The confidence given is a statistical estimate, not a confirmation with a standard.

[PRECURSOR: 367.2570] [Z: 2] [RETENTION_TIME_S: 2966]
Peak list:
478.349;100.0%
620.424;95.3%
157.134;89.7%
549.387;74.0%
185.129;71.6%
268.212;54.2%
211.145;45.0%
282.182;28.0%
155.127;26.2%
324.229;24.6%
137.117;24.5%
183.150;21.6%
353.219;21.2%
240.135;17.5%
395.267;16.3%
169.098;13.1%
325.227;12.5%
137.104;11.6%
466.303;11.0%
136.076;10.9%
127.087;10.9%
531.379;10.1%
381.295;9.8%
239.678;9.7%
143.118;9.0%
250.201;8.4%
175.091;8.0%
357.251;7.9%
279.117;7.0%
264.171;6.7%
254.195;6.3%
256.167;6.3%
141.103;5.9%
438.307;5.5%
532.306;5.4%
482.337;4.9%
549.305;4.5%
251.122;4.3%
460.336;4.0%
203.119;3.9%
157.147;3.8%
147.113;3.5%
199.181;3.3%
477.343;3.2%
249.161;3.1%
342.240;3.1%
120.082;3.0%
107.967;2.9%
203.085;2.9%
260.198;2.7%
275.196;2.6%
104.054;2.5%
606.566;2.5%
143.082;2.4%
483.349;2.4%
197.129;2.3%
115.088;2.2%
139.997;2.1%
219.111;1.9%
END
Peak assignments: {"155.13": "y1", "268.21": "y2", "381.30": "y3", "478.35": "y4", "239.68": "y4(2+)", "549.39": "y5", "275.20": "y5(2+)", "620.42": "y6", "185.13": "b2", "256.17": "b3", "353.22": "b4", "466.30": "b5", "137.12": "y1-18", "250.20": "y2-18", "460.34": "y4-18", "157.13": "a2", "438.31": "a5", "115.09": "AA-28 internal", "141.10": "AP-28 internal", "143.08": "AA internal", "169.10": "AP internal", "183.15": "PL-28 internal", "211.15": "PL internal", "240.14": "AAP internal", "282.18": "APL internal", "324.23": "PLL internal", "395.27": "APLL internal"}
Candidate: LAAPLLK(+8) [very strong]
Mods: a heavy SILAC label on K7
Calculated mass: 732.4989 Da
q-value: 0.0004
Source protein: Delta-1-pyrroline-5-carboxylate synthase (ALDH18A1, P54886)
Protein positions: 418-424
Protein's organism: Homo sapiens
Measured neutral mass: 732.499 Da
Order not shown by the fragments: none

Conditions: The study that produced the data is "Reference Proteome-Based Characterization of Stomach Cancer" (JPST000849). organism=Homo sapiens. Sample details: strain: SNU-5; material: cells; health: stomach cancer; fraction: fraction 7. Cleaved with trypsin. Instrument: Q Exactive; fragmentation: HCD.